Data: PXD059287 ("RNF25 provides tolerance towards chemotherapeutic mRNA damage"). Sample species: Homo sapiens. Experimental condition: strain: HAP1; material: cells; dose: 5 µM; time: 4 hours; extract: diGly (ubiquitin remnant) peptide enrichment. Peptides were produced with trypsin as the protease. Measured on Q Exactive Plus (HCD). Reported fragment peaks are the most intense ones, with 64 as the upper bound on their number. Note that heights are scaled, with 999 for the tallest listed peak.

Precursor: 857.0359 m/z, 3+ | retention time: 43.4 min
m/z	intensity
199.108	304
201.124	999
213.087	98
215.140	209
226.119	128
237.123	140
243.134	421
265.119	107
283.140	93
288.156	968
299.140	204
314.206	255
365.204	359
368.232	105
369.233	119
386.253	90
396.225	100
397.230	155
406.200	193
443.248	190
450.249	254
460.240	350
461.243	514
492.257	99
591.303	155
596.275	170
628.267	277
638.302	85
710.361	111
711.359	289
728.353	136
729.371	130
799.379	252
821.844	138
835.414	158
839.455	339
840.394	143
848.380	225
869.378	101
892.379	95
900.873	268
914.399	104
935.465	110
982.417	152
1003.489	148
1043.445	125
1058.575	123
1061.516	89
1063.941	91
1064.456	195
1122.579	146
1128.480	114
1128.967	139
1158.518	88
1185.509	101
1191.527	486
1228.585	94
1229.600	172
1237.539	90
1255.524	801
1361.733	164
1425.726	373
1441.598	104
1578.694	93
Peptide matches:
#1 TVIEYYSASNGEPDEDAYDM[Oxidation]RK (prob. 0.99)
Calculated mass: 2568.0962 Da
Error: -4.0 ppm
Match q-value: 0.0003
Protein match: N-alpha-acetyltransferase 20 (NAA20, P61599)
Residues: 133-154
Species: Homo sapiens
Precursor neutral mass: 2568.086 Da
Assignments: b2 201.12, y4++ 283.14, b3 314.21, y3-CH4SO 386.25, internal IEY 406.20, b4 443.25, y3 450.25, y10++ 628.27, y5 728.35, y6 799.38, y14++ 821.84, y16++ 900.87, y7 914.40, y17++ 982.42, y8 1043.45, y18++ 1063.94, y10-CH4SO 1191.53, y10-H2O 1237.54, y10 1255.52, y12 1441.60